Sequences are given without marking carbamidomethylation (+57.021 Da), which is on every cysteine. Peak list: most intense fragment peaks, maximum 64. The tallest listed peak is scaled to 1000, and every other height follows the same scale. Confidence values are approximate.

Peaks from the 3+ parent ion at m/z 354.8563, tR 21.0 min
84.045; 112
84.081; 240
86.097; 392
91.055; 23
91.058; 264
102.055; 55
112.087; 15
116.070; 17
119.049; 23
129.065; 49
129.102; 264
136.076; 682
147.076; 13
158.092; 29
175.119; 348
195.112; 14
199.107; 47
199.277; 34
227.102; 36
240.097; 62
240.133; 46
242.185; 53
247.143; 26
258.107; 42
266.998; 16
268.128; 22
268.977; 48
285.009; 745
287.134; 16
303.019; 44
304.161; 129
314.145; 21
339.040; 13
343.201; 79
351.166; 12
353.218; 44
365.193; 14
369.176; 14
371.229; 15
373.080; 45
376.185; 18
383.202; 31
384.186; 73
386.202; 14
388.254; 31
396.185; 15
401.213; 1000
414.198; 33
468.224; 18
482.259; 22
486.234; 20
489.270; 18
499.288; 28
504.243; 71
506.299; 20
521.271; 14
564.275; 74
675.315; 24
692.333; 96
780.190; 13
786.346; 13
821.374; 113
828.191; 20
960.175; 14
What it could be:
- LKEQYPER - 0.99
Modifications: none
Chemical formula: C47H75N13O15
Calculated monoisotopic mass: 1061.5506 Da
Mass error: -3.3 ppm
Share of listed intensity explained: 63%
Bond coverage: 6 of 7
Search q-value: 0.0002
From protein: Spectrin beta chain (A0A3Q0KNV9)
Residues: 1455-1462
Precursor neutral mass: 1061.547 Da
Stretches of unproven order: L1-K2
Peak assignments:
175.119	y1+ +R
304.161	y2+ +E
401.213	y3+ +P
564.275	y4+ +Y
692.333	y5+ +Q
821.374	y6+ +E
242.185	b2+ +LK
371.229	b3+ +E
499.288	b4+ +Q
158.092	y1-NH3+
287.134	y2-NH3+
383.202	y3-H2O+
384.186	y3-NH3+
353.218	b3-H2O+
482.259	b4-NH3+
199.107	int(PE-CO)
227.102	int(PE)
240.097	int(EQ-H2O)
258.107	int(EQ)
386.202	int(KEQ)
84.045	immonium E-H2O
84.081	immonium K-NH3
86.097	immonium L/I
102.055	immonium E
112.087	immonium R-NH3
136.076	immonium Y

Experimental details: Organism(s): Schistosoma mansoni. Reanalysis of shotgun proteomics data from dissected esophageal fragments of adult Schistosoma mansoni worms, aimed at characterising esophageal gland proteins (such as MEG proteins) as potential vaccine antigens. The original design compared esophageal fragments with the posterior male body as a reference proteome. Sample details: material: esophageal fragment of adult worm; time: adult, 45 days after mouse infection. Digestion enzyme: trypsin. The spectra were recorded on Q Exactive HF.